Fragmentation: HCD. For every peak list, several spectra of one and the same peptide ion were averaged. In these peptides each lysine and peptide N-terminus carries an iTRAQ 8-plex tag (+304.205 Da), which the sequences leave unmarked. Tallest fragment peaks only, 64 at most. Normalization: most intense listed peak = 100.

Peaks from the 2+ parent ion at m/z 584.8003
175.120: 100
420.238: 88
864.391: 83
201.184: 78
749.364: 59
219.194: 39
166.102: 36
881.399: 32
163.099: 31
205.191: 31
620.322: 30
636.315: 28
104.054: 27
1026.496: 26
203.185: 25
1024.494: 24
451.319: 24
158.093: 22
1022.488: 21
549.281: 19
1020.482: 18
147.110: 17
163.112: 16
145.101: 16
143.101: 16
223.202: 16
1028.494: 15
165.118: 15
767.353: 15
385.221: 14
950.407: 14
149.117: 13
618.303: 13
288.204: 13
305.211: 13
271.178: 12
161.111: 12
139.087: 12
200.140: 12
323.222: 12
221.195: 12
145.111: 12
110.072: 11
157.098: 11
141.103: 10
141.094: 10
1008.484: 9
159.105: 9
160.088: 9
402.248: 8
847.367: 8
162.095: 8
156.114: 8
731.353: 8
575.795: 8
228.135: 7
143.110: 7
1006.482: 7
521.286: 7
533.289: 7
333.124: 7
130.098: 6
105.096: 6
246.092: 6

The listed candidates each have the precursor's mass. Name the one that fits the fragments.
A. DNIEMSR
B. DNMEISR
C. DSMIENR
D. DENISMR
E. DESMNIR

Answer: E, DESMNIR. Matching the b and y ions to the spectrum gives 3 for A, 3 for B, 3 for C, 5 for D and 11 for E.

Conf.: very high
Ion assignments:
mz,ion
175.120,y1
288.204,y2
402.248,y3
533.289,y4
620.322,y5
749.364,y6
420.238,b1
549.281,b2
636.315,b3
767.353,b4
881.399,b5
158.093,y1-NH3
271.178,y2-NH3
385.221,y3-NH3
731.353,y6-H2O
618.303,b3-H2O
521.286,a2
575.795,p-H2O++
200.140,internal NI-CO
228.135,internal NI
246.092,internal MN
333.124,internal SMN
104.054,M immonium
305.211,tag ion